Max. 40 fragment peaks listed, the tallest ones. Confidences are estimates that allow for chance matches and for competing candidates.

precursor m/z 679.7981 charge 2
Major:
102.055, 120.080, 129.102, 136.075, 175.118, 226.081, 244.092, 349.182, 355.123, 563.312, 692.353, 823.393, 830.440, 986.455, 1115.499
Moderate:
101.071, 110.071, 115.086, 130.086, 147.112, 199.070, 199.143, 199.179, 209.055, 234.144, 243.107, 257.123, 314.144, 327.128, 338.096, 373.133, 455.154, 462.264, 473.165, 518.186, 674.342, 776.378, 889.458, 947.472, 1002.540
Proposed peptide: ENEYMETISSR - very strong
Chemical formula: C55H87N15O23S
Precursor mass error: -0.3 ppm
Intensity explained: 61%
Backbone bonds with an ion: 8 of 10
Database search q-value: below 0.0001
Neutral mass: 1357.582 Da
Peak annotations:
  175.118 y1
  349.182 y3
  462.264 y4
  563.312 y5
  692.353 y6
  823.393 y7
  986.455 y8
  1115.499 y9
  244.092 b2
  373.133 b3
  674.342 y6-18
  226.081 b2-18
  355.123 b3-18
  518.186 b4-18
  102.055 a1
  136.075 imm Y

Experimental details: The sample comes from Sparus aurata. Proteins were digested with trypsin. MS instrument: Q Exactive.